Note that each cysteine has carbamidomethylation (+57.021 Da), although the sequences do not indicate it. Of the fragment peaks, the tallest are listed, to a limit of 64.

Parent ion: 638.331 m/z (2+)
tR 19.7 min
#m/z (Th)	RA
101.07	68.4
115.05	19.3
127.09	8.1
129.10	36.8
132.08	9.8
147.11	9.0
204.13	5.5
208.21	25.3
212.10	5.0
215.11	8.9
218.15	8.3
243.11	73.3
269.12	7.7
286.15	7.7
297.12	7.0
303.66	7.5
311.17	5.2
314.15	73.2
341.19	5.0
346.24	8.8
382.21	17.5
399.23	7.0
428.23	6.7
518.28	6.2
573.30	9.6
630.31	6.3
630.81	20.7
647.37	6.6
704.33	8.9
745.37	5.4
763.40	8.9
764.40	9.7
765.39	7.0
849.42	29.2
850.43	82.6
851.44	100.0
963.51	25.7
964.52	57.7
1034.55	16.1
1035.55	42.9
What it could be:
1) GGQAISDTAEKAK (confidence 99%)
PTMs: none; Backbone bonds with an ion: 7 of 12; Neutral mass: 1274.647 Da; Stretches of unproven order: I5-D7, T8-E10
Assignments:
101.07: imm. Q
115.05: b2
129.10: y1-H2O
147.11: y1
215.11: a3
218.15: y2
243.11: b3
286.15: a4
297.12: b4-NH3
314.15: b4
346.24: y3
647.37: y6
745.37: y7-NH3

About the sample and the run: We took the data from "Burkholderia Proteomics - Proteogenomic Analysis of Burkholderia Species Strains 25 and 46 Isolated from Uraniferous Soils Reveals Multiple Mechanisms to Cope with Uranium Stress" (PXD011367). Organism of origin: Burkholderia sp. H5.7(2011). Sample conditions: strain: SRS-46; genome: SAMN08567954; material: cells; treatment: uranyl nitrate; dose: 1000 µM uranium; time: 1 day; medium: 4 M medium with 0.04% yeast extract. Peptides were generated by digestion with trypsin. What were the spectra measured on? Q Exactive.